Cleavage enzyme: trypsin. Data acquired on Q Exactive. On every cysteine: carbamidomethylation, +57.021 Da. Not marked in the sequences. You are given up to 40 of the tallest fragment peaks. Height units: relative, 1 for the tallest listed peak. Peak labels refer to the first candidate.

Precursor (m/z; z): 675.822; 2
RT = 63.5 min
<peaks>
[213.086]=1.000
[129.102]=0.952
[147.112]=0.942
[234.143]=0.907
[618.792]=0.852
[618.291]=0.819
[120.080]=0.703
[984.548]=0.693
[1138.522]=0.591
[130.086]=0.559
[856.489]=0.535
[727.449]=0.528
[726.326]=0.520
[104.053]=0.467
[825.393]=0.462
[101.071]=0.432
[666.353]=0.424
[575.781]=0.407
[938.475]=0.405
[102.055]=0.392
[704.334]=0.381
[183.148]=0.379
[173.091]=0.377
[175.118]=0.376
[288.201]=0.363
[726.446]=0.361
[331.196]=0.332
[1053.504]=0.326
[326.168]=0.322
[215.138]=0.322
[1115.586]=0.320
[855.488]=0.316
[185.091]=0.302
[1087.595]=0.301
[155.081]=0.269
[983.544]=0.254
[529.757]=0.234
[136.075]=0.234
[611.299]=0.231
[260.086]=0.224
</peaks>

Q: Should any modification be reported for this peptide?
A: Negative.

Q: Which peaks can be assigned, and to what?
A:
  102.055 a1
  129.102 y1-H2O
  130.086 y1-NH3
  136.075 imm. Y
  147.112 y1
  173.091 a2
  326.168 int(PDL)
  575.781 y10²⁺
  611.299 y5
  726.326 y6
  825.393 y7
  938.475 y8
  1053.504 y9

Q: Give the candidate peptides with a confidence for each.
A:
1. EAPDLVDAEYTK, 0.99